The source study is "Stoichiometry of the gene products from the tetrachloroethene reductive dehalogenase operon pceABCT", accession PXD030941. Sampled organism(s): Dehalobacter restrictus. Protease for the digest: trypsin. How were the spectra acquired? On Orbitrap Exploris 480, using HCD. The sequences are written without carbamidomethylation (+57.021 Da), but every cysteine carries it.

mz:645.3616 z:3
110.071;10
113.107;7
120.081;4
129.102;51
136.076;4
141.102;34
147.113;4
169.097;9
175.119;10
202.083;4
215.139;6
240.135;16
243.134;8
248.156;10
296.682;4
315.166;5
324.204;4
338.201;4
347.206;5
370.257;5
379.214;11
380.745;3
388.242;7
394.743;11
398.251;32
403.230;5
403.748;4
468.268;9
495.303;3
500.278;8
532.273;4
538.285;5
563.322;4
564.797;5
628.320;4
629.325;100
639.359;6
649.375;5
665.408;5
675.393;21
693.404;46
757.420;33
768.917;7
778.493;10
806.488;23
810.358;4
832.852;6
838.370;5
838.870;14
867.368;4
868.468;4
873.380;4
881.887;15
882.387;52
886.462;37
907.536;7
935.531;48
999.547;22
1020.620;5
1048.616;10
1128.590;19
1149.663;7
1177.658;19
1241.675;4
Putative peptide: RQLPPTIELEKPERLD
Assignment confidence: firm
Formula: C85H144N24O27
Calculated monoisotopic mass: 1933.0633 Da
Precursor error: -0.2 ppm
Share of listed intensity explained: 66%
Cleavages seen: 11 of 15
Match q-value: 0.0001
From protein: NH(3)-dependent NAD(+) synthetase (nadE, A0A857DGP3)
Organism: Dehalobacter restrictus
Order not shown by the fragments: R1-L3, R14-D16
Explained peaks:
110.071;10 unknown
113.107;7 unknown
120.081;4 unknown
129.102;51 unknown
136.076;4 unknown
141.102;34 unknown
147.113;4 unknown
169.097;9 unknown
175.119;10 unknown
202.083;4 unknown
215.139;6 TI internal
240.135;16 unknown
243.134;8 IE internal
248.156;10 b4 2+
296.682;4 b5 2+
315.166;5 y5 2+
324.204;4 unknown
338.201;4 b6-H2O 2+
347.206;5 b6 2+
370.257;5 a3
379.214;11 y6 2+
380.745;3 unknown
388.242;7 unknown
394.743;11 b7-H2O 2+
398.251;32 b3
403.230;5 y3
403.748;4 b7 2+
468.268;9 b8 2+
495.303;3 b4
500.278;8 y8 2+
532.273;4 y4
538.285;5 PPTIE internal
563.322;4 unknown
564.797;5 y9 2+
628.320;4 unknown
629.325;100 y5
639.359;6 parent-H2O 3+
649.375;5 unknown
665.408;5 a6
675.393;21 b6-H2O
693.404;46 b6
757.420;33 y6
768.917;7 y13 2+
778.493;10 a7
806.488;23 b7
810.358;4 unknown
832.852;6 unknown
838.370;5 unknown
838.870;14 unknown
867.368;4 unknown
868.468;4 unknown
873.380;4 unknown
881.887;15 unknown
882.387;52 unknown
886.462;37 y7
907.536;7 a8
935.531;48 b8
999.547;22 y8
1020.620;5 a9
1048.616;10 b9
1128.590;19 y9
1149.663;7 a10
1177.658;19 b10
1241.675;4 y10